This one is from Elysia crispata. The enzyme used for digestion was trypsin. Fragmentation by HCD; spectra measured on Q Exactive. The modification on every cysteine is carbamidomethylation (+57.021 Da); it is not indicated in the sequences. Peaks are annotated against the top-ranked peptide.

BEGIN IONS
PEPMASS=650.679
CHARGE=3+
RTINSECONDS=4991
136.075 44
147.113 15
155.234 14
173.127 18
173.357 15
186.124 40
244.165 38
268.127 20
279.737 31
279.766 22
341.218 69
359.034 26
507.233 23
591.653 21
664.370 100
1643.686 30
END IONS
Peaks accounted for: 147.113 y1 +K; 244.165 y2 +P; 341.218 b3 +QLV
Leading candidate: QLVKPEQFITFTCNPK
Conf.: 60%
Next best: anything else (40%)